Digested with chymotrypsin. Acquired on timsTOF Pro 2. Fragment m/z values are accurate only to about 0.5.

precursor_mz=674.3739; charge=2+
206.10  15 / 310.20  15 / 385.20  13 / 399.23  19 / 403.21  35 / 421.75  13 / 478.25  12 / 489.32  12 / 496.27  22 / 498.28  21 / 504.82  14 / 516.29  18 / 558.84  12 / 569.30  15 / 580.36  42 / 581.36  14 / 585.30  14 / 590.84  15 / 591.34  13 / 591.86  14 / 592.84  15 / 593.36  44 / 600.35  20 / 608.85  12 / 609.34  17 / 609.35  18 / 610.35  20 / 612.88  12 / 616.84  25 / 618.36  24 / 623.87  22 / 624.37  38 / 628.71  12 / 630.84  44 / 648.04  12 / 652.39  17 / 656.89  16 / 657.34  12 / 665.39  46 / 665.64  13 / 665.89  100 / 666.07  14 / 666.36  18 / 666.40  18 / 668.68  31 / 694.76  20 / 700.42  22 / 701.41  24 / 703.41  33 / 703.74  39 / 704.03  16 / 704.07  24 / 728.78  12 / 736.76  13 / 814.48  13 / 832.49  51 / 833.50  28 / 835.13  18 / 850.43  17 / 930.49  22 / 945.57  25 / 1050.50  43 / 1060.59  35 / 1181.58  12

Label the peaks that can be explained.
832.49: y8
665.39: prec-H2O²⁺
580.36: y11²⁺
1060.59: y10
403.21: b4
833.50: y8 M+1
945.57: y9
930.49: b9
623.87: y12²⁺
498.28: b5-H2O
516.29: b5
385.20: b4-H2O
814.48: y8-H2O
489.32: y5

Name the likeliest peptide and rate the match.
{"TSVDLTNKATGKL": "99%"}

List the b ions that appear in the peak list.
b4, b5 and b9.

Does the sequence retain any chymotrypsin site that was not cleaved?
Number missed: 1, directly after L5.